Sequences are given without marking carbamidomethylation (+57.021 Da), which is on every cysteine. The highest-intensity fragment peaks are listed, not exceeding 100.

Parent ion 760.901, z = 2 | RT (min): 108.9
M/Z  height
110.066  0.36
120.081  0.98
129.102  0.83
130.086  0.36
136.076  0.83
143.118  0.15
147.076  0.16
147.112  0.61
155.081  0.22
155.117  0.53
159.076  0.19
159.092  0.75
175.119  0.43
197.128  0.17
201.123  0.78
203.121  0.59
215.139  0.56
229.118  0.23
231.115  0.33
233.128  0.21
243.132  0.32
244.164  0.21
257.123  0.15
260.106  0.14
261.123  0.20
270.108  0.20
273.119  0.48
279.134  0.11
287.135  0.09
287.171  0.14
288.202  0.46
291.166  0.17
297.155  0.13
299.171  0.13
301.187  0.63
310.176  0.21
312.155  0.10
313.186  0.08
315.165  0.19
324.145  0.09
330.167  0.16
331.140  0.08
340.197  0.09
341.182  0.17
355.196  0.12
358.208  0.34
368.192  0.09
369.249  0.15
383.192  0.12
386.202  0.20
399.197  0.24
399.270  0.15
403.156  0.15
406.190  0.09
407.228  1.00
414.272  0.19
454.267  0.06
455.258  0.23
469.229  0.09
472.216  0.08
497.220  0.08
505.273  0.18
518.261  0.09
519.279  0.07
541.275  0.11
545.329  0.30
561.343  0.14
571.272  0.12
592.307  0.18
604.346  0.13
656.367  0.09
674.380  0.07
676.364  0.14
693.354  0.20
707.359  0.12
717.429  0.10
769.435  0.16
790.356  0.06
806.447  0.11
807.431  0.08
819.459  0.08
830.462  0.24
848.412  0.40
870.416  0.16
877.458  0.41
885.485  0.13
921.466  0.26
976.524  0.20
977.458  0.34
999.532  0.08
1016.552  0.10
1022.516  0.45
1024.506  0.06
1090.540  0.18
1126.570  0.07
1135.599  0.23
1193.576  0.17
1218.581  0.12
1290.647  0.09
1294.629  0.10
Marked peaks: 147.112 = y1; 310.176 = y2; 407.228 = y3; 592.307 = y5; 693.354 = y6; 806.447 = y7; 921.466 = y8; 1022.516 = y9; 1135.599 = y10; 159.076 = b2; 273.119 = b4; 386.202 = b5; 129.102 = y1-H2O; 130.086 = y1-NH3; 518.261 = y4-NH3; 368.192 = b5-H2O; 358.208 = a5; 287.135 = internal TGQ; 312.155 = internal LTD-H2O; 315.165 = internal SGGI; 330.167 = internal LTD; 136.076 = imm. Y
Putative IDs:
* ASGGILTDLTGQPYK [99%]
Mods: none; Calculated monoisotopic mass: 1519.7882 Da; From protein: 3'(2'),5'-bisphosphate nucleotidase 1 (G4V7H0); Residues: 270-284; Neutral mass: 1519.787 Da; Order not shown by the fragments: A1-S2, G11-Q12

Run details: Biological source: Schistosoma mansoni. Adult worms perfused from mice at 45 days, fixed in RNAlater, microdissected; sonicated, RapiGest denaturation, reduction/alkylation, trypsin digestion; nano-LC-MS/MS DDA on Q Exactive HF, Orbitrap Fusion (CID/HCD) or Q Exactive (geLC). Sample details: material: male head; time: adult, 45 days after mouse infection; sex: male. The peptides come from proteins digested with trypsin.